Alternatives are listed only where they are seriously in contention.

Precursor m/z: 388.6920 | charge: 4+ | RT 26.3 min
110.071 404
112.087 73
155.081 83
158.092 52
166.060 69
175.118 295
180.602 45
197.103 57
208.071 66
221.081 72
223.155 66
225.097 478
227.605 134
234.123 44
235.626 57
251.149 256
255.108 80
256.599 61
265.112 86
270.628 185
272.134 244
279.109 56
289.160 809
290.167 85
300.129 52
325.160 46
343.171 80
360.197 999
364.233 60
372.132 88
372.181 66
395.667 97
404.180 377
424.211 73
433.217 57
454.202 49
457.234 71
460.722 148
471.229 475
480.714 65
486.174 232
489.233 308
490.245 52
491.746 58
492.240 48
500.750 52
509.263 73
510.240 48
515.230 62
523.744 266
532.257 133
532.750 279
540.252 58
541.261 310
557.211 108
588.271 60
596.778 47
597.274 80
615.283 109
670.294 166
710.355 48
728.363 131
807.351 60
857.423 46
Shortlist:
* SHM(ox)NALHLGSQANR (99%)
Modifications: oxidation on M3
Formula: C62H102N24O21S
Precursor mass error: +1.1 ppm
Share of listed intensity explained: 74%
Fragment matches:
y1: 175.118
y2: 289.160
y3: 360.197
y3 2+: 180.602
b2: 225.097
b3: 372.132
b4: 486.174
b5: 557.211
b5 2+: 279.109
b6: 670.294
b7: 807.351
b7 2+: 404.180
b8 2+: 460.722
b9 2+: 489.233
b10 2+: 532.750
b11 2+: 596.778
y1-NH3: 158.092
y2-NH3: 272.134
y3-NH3: 343.171
y4-NH3: 471.229
y6-NH3: 615.283
y7-NH3: 728.363
y8-NH3 2+: 433.217
b7-NH3 2+: 395.667
b9-NH3 2+: 480.714
b10-H2O 2+: 523.744
a2: 197.103
internal LH-CO: 223.155
internal LH: 251.149
internal LHL: 364.233
H immonium: 110.071
R-NH3 immonium: 112.087

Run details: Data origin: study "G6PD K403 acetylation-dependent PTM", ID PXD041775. Sample from Homo sapiens. Sample conditions: strain: HEK293T; material: immunoprecipitated Flag-tagged G6PD (gel band); extract: anti-Flag immunoprecipitation, in-gel tryptic digest. Digestion of the proteins employed trypsin. Which instrument and fragmentation? Q Exactive and HCD.